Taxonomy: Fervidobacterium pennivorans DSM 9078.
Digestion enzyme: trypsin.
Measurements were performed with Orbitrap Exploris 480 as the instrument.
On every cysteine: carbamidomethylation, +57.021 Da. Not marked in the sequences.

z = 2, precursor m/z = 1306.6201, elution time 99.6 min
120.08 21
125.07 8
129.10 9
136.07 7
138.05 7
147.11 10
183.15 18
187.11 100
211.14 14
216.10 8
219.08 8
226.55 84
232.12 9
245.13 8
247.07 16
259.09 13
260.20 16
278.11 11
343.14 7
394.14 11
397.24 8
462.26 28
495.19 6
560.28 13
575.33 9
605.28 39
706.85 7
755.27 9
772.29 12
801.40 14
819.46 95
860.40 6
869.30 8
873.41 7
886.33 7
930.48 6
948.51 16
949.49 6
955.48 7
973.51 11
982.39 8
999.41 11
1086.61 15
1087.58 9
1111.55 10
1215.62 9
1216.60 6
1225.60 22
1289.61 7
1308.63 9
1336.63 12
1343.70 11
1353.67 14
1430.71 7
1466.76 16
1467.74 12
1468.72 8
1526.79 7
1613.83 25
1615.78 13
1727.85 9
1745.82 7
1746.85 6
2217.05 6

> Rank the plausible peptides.
DMFTNYNIFLQNYEPFISDLK
Match confidence: near certain

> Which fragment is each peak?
[(120.08, "immonium F"), (129.10, "y1-H2O"), (136.07, "immonium Y"), (147.11, "y1"), (216.10, "internal-TN"), (219.08, "a2"), (245.13, "internal-PF"), (247.07, "b2"), (260.20, "y2"), (278.11, "internal-NY"), (394.14, "b3"), (462.26, "y4"), (495.19, "b4"), (575.33, "y5"), (755.27, "b6-NH3"), (772.29, "b6"), (819.46, "y7"), (869.30, "b7-NH3"), (886.33, "b7"), (930.48, "y8-H2O"), (948.51, "y8"), (982.39, "b8-NH3"), (999.41, "b8"), (1111.55, "y9"), (1225.60, "y10"), (1336.63, "y11-NH3"), (1353.67, "y11"), (1466.76, "y12"), (1613.83, "y13")]

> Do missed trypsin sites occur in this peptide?
None.